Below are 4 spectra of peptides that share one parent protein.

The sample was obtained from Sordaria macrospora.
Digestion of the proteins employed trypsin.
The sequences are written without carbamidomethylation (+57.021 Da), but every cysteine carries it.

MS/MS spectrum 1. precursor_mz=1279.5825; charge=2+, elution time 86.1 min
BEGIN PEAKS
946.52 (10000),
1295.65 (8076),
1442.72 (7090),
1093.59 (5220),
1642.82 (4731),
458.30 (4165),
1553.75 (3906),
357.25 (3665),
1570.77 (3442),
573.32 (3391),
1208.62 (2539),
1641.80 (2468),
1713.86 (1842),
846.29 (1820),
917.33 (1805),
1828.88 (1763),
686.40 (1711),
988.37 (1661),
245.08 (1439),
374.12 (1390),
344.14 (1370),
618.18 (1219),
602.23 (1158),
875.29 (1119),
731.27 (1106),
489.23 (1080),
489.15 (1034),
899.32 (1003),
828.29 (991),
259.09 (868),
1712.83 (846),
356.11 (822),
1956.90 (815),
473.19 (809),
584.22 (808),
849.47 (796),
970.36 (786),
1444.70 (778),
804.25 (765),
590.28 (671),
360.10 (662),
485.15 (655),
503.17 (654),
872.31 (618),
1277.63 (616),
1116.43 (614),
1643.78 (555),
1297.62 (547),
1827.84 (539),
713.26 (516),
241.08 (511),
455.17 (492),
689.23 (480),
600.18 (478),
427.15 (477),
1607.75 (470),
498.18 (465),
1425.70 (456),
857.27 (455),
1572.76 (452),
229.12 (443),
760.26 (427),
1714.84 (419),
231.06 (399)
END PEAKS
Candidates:
#1 LDDEEEDAAQFSDFPYIDTPIK [high, 99%]
Assigned peaks:
BEGIN PEAKS
946.52 (10000) [y8],
1295.65 (8076) [y11],
1442.72 (7090) [y12],
1093.59 (5220) [y9],
1642.82 (4731) [y14 isotope],
458.30 (4165) [y4],
1553.75 (3906) [y13-NH3],
357.25 (3665) [y3],
1570.77 (3442) [y13],
573.32 (3391) [y5],
1208.62 (2539) [y10],
1641.80 (2468) [y14],
1713.86 (1842) [unassigned],
846.29 (1820) [b7],
917.33 (1805) [b8],
1828.88 (1763) [unassigned],
686.40 (1711) [y6],
988.37 (1661) [b9],
245.08 (1439) [int. DE],
374.12 (1390) [int. DEE],
344.14 (1370) [b3],
618.18 (1219) [unassigned],
602.23 (1158) [b5],
875.29 (1119) [unassigned],
731.27 (1106) [b6],
489.23 (1080) [int. PYID],
489.15 (1034) [int. DDEE],
899.32 (1003) [b8-H2O],
828.29 (991) [b7-H2O],
259.09 (868) [int. EE],
1712.83 (846) [y15],
356.11 (822) [int. DEE-H2O],
1956.90 (815) [y17],
473.19 (809) [b4],
584.22 (808) [b5-H2O],
849.47 (796) [y7],
970.36 (786) [b9-H2O],
1444.70 (778) [unassigned],
804.25 (765) [unassigned],
590.28 (671) [int. PYIDT],
360.10 (662) [int. DDE],
485.15 (655) [unassigned],
503.17 (654) [unassigned],
872.31 (618) [unassigned],
1277.63 (616) [y11-H2O],
1116.43 (614) [b10],
1643.78 (555) [unassigned],
1297.62 (547) [unassigned],
1827.84 (539) [unassigned],
713.26 (516) [b6-H2O],
241.08 (511) [int. EE-H2O],
455.17 (492) [b4-H2O],
689.23 (480) [unassigned],
600.18 (478) [unassigned],
427.15 (477) [unassigned],
1607.75 (470) [unassigned],
498.18 (465) [unassigned],
1425.70 (456) [y12-NH3],
857.27 (455) [unassigned],
1572.76 (452) [unassigned],
229.12 (443) [b2],
760.26 (427) [unassigned],
1714.84 (419) [unassigned],
231.06 (399) [int. DD]
END PEAKS

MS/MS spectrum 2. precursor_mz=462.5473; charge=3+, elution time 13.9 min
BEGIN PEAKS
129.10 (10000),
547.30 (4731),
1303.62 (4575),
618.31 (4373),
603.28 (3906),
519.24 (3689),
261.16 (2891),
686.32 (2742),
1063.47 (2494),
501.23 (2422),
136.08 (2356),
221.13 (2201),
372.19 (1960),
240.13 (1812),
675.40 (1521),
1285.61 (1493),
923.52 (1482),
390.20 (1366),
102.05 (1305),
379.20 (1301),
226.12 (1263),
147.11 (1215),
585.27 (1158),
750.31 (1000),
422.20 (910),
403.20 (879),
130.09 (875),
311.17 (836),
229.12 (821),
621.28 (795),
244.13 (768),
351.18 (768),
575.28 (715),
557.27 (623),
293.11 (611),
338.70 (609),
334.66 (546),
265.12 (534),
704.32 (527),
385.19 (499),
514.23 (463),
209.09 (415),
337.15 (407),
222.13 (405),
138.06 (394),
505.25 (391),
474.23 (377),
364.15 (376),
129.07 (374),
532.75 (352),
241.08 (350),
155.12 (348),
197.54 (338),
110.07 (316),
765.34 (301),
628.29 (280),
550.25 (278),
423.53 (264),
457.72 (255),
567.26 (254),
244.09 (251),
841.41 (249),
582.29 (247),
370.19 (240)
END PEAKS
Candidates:
#1 EKYEAM(ox)VEENK [high, 99%]
Assigned peaks:
BEGIN PEAKS
129.10 (10000) [y1-H2O],
547.30 (4731) [unassigned],
1303.62 (4575) [unassigned],
618.31 (4373) [y5],
603.28 (3906) [b5-H2O],
519.24 (3689) [y4],
261.16 (2891) [y2],
686.32 (2742) [unassigned],
1063.47 (2494) [unassigned],
501.23 (2422) [y4-H2O],
136.08 (2356) [Y immonium],
221.13 (2201) [unassigned],
372.19 (1960) [y3-H2O],
240.13 (1812) [b2-H2O],
675.40 (1521) [unassigned],
1285.61 (1493) [unassigned],
923.52 (1482) [unassigned],
390.20 (1366) [y3],
102.05 (1305) [unassigned],
379.20 (1301) [unassigned],
226.12 (1263) [unassigned],
147.11 (1215) [y1],
585.27 (1158) [unassigned],
750.31 (1000) [b6-H2O],
422.20 (910) [unassigned],
403.20 (879) [b3-H2O],
130.09 (875) [y1-NH3],
311.17 (836) [unassigned],
229.12 (821) [unassigned],
621.28 (795) [unassigned],
244.13 (768) [y2-NH3],
351.18 (768) [unassigned],
575.28 (715) [unassigned],
557.27 (623) [unassigned],
293.11 (611) [unassigned],
338.70 (609) [unassigned],
334.66 (546) [unassigned],
265.12 (534) [unassigned],
704.32 (527) [b6-CH4SO],
385.19 (499) [unassigned],
514.23 (463) [unassigned],
209.09 (415) [unassigned],
337.15 (407) [unassigned],
222.13 (405) [unassigned],
138.06 (394) [unassigned],
505.25 (391) [unassigned],
474.23 (377) [unassigned],
364.15 (376) [int. YEA],
129.07 (374) [unassigned],
532.75 (352) [unassigned],
241.08 (350) [unassigned],
155.12 (348) [unassigned],
197.54 (338) [unassigned],
110.07 (316) [unassigned],
765.34 (301) [y6],
628.29 (280) [unassigned],
550.25 (278) [b4],
423.53 (264) [unassigned],
457.72 (255) [unassigned],
567.26 (254) [unassigned],
244.09 (251) [unassigned],
841.41 (249) [unassigned],
582.29 (247) [unassigned],
370.19 (240) [unassigned]
END PEAKS

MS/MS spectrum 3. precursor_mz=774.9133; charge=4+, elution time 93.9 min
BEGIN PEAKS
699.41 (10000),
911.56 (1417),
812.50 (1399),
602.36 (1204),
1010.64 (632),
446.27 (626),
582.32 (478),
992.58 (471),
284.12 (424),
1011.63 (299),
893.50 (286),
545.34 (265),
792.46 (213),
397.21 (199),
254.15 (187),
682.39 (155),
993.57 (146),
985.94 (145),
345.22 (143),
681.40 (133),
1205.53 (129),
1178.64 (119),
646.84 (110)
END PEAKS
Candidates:
#1 GPELGKPITVGEDCWFGGSVVVLPGVTIGR [high, 99%]
Assigned peaks:
BEGIN PEAKS
699.41 (10000) [y7],
911.56 (1417) [y9],
812.50 (1399) [y8],
602.36 (1204) [y6],
1010.64 (632) [y10],
446.27 (626) [y4],
582.32 (478) [b6],
992.58 (471) [b10],
284.12 (424) [b3],
1011.63 (299) [unassigned],
893.50 (286) [b9],
545.34 (265) [y5],
792.46 (213) [b8],
397.21 (199) [b4],
254.15 (187) [int. PGV],
682.39 (155) [y7-NH3],
993.57 (146) [unassigned],
985.94 (145) [b19-NH3++],
345.22 (143) [y3],
681.40 (133) [y7-H2O],
1205.53 (129) [unassigned],
1178.64 (119) [b12],
646.84 (110) [unassigned]
END PEAKS

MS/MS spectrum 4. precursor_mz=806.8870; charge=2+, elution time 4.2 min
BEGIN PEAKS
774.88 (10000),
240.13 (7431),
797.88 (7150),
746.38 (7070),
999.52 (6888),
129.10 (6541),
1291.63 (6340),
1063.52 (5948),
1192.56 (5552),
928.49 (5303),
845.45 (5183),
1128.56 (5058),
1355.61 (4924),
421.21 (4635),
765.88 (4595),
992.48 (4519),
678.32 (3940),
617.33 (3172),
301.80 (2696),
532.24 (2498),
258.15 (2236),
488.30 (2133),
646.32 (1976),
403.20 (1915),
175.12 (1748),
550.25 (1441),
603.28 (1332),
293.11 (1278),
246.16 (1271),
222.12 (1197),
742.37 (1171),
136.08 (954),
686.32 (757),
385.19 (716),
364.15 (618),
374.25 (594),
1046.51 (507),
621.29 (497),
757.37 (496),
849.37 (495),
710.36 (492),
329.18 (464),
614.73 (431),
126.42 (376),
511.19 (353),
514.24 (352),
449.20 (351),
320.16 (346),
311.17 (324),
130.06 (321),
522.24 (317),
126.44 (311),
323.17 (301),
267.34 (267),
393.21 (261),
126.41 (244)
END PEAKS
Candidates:
#1 EKYEAM(ox)VEENKAR [high, 99%]
Assigned peaks:
BEGIN PEAKS
774.88 (10000) [prec-CH4SO++],
240.13 (7431) [b2-H2O],
797.88 (7150) [prec-H2O++],
746.38 (7070) [y6],
999.52 (6888) [y9-CH4SO],
129.10 (6541) [unassigned],
1291.63 (6340) [y11-CH4SO],
1063.52 (5948) [y9],
1192.56 (5552) [y10],
928.49 (5303) [y8-CH4SO],
845.45 (5183) [y7],
1128.56 (5058) [y10-CH4SO],
1355.61 (4924) [y11],
421.21 (4635) [b3],
765.88 (4595) [unassigned],
992.48 (4519) [y8],
678.32 (3940) [y11++],
617.33 (3172) [y5],
301.80 (2696) [unassigned],
532.24 (2498) [b4-H2O],
258.15 (2236) [b2],
488.30 (2133) [y4],
646.32 (1976) [y11-CH4SO++],
403.20 (1915) [b3-H2O],
175.12 (1748) [y1],
550.25 (1441) [b4],
603.28 (1332) [b5-H2O],
293.11 (1278) [int. YE],
246.16 (1271) [y2],
222.12 (1197) [unassigned],
742.37 (1171) [y12++],
136.08 (954) [Y immonium],
686.32 (757) [unassigned],
385.19 (716) [unassigned],
364.15 (618) [int. YEA],
374.25 (594) [y3],
1046.51 (507) [unassigned],
621.29 (497) [b5],
757.37 (496) [unassigned],
849.37 (495) [b7-H2O],
710.36 (492) [y12-CH4SO++],
329.18 (464) [unassigned],
614.73 (431) [unassigned],
126.42 (376) [unassigned],
511.19 (353) [int. YEAM(ox)],
514.24 (352) [unassigned],
449.20 (351) [unassigned],
320.16 (346) [unassigned],
311.17 (324) [unassigned],
130.06 (321) [unassigned],
522.24 (317) [unassigned],
126.44 (311) [unassigned],
323.17 (301) [unassigned],
267.34 (267) [unassigned],
393.21 (261) [a3],
126.41 (244) [unassigned]
END PEAKS

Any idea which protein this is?
Maltose/galactoside acetyltransferase domain-containing protein (SMACR_08658, A0A8S8ZKL0).

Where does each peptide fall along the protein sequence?
LDDEEEDAAQFSDFPYIDTPIK (84-105), GPELGKPITVGEDCWFGGSVVVLPGVTIGR (163-192), EKYEAMVEENK (228-238), EKYEAMVEENKAR (228-240).

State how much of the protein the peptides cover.
Residues covered: 65; residues in the protein: 242; coverage: 27%.